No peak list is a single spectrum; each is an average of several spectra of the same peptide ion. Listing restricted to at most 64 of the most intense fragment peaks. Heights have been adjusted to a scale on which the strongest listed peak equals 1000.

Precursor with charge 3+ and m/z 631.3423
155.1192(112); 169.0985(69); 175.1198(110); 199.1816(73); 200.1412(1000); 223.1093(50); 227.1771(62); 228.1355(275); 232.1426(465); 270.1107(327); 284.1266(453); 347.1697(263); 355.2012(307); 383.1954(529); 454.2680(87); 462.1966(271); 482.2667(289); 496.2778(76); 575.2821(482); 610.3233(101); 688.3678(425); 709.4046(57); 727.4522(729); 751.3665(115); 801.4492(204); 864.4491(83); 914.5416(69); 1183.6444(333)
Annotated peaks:
175.1198: y1
232.1426: y2
347.1697: y3
462.1966: y4
575.2821: y5
688.3678: y6
801.4492: y7
914.5416: y8
1183.6444: y11
228.1355: b2
610.3233: b6
200.1412: a2
169.0985: int. PA
199.1816: int. IL-CO
227.1771: int. IL
270.1107: int. PGD
284.1266: int. PAD
383.1954: int. PADV
482.2667: int. PADVV
496.2778: int. PGDIL
Shortlist:
#1 (+57.02)-GLPADVVPGDILLLDDGR | high, 98%
Modifications: carbamidomethylation on the N-terminus | Elemental formula: C83H138N22O28 | Theoretical neutral mass: 1891.0051 Da | Intensity explained: 79% | Protein: Pyruvate kinase II (pykA, P21599) | Organism: Escherichia coli | Order not shown by the fragments: G1-L2, P3-V6, P8-D10

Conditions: Organism of origin: Escherichia coli. Fragmentation was carried out by HCD.